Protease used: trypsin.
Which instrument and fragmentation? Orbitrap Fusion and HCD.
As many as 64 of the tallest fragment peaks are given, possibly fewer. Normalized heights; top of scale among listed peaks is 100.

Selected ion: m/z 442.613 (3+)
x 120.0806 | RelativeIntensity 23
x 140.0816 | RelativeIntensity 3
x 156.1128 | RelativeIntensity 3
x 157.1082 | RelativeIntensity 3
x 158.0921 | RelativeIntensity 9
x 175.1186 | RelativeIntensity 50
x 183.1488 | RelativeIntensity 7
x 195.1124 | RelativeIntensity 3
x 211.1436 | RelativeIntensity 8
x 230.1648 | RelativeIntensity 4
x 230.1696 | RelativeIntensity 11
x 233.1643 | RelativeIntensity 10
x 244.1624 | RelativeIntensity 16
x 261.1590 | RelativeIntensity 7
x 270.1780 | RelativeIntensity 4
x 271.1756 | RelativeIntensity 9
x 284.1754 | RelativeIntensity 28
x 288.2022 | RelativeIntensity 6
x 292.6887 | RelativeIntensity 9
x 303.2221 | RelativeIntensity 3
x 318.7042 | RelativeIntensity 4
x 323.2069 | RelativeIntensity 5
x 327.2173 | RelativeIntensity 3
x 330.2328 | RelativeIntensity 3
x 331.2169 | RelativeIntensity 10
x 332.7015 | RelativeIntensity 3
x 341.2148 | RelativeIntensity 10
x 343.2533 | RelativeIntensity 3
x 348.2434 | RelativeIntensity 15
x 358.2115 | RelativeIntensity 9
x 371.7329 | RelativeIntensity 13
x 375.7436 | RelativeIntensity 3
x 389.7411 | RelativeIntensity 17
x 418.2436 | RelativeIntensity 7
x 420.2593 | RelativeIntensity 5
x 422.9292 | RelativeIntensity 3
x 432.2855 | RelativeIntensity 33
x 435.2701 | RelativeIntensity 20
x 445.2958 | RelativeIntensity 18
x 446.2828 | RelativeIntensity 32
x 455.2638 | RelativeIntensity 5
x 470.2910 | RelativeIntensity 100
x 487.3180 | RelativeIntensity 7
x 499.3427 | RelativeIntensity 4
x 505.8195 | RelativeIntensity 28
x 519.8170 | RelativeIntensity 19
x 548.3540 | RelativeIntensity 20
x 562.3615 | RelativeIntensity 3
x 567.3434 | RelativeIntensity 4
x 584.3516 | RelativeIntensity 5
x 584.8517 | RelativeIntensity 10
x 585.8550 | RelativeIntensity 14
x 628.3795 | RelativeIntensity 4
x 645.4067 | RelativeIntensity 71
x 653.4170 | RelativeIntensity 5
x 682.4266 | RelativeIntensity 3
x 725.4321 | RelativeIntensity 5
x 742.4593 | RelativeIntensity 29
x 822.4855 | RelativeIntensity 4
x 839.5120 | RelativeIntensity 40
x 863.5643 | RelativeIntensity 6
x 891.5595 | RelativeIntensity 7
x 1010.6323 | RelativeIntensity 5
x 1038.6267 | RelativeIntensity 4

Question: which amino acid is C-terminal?
Arginine [R].

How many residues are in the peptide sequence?
A total of 9 residues.

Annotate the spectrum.
175.1186 = y1+ +R, 288.2022 = y2+ +I, 435.2701 = y3+ +F, 548.3540 = y4+ +I, 645.4067 = y5+ +P, 323.2069 = y5++, 742.4593 = y6+ +P, 371.7329 = y6++, 839.5120 = y7+ +P, 420.2593 = y7++, 331.2169 = b1+ +(tmt)-T, 487.3180 = b2+ +R, 244.1624 = b2++, 292.6887 = b3++ +P, 341.2148 = b4++ +P, 389.7411 = b5++ +P, 891.5595 = b6+ +I, 446.2828 = b6++, 1038.6267 = b7+ +F, 519.8170 = b7++, 157.1082 = y1-H2O+, 158.0921 = y1-NH3+, 271.1756 = y2-NH3+, 418.2436 = y3-NH3+, 628.3795 = y5-NH3+, 725.4321 = y6-NH3+, 822.4855 = y7-NH3+, 470.2910 = b2-NH3+, 567.3434 = b3-NH3+, 284.1754 = b3-NH3++, 332.7015 = b4-NH3++, 303.2221 = a1+, 863.5643 = a6+, 1010.6323 = a7+, 183.1488 = int PI-CO, 195.1124 = int PP, 211.1436 = int PI, 233.1643 = int IF-CO, 261.1590 = int IF, 358.2115 = int PIF, 455.2638 = int PPIF, 120.0806 = imm F, 230.1696 = cleaved tag

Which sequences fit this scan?
(tmt)-TRPPPIFIR (0.99)